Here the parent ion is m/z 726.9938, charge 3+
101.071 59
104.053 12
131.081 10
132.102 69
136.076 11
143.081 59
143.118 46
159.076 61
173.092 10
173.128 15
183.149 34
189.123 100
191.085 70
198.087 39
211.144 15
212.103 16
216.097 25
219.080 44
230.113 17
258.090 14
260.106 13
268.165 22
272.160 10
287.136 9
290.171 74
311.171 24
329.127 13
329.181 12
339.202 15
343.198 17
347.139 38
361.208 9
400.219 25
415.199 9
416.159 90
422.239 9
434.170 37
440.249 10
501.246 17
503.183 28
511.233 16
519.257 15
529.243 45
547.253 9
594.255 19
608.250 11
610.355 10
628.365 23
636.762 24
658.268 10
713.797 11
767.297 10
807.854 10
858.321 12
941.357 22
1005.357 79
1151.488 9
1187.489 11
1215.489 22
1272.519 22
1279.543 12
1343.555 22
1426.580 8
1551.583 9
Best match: SMQSIPC[Carbamidomethyl]M[Oxidation]SHSTGMPLGATGL
Estimated confidence: 0.60
Lower-ranked matches: SMQSIPC[Carbamidomethyl]MSHSTGM[Oxidation]PLGATGL [0.30]
These differ only in where the modification sits.
Ion assignments, taking the likeliest candidate: y2 (189.123) | b4-H2O (416.159) | y3 (290.171) | a2 (191.085) | y1 (132.102) | internal TG (159.076) | imm. Q (101.071) | b5-H2O (529.243) | b2 (219.080) | internal QS-H2O (198.087) | b3 (347.139) | b4 (434.170) | internal IP-CO (183.149) | internal QS (216.097) | y5-H2O (400.219) | internal QSI-H2O (311.171) | y7 (628.365) | internal PLG (268.165) | internal GAT (230.113) | y4-H2O (343.198) | internal GAT-H2O (212.103) | internal IP (211.144) | a5 (519.257) | internal PLGA (339.202) | internal PC[Carbamidomethyl] (258.090) | internal MQ (260.106) | b3-H2O (329.127) | imm. M (104.053) | internal QSI (329.181) | internal AT (173.092) | y16-H2O++ (807.854) | y3-H2O (272.160) | internal PLGAT (440.249) | b14-H2O++ (767.297) | y7-H2O (610.355) | internal TG-CO (131.081) | internal GATG (287.136) | b5 (547.253) | y4 (361.208)

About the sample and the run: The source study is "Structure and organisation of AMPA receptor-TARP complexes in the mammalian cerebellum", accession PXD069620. The biological material was derived from Sus scrofa domesticus. Native AMPA receptor complexes were purified from pig cerebellar synaptosomes with a GluA4-selective nanobody and analysed by label-free semi-quantitative proteomics to define core subunit and auxiliary subunit (TARP) composition. Triplicate purifications compared digitonin solubilisation, solubilisation with LMNG, and digitonin solubilisation after immunodepletion of GluA2. Sample details: material: cerebellar synaptosome AMPA receptor complexes; treatment: GluA4 nanobody (Nb74) pull-down. Digest: trypsin. Instrument used: Q Exactive Plus. Fragmentation used: HCD.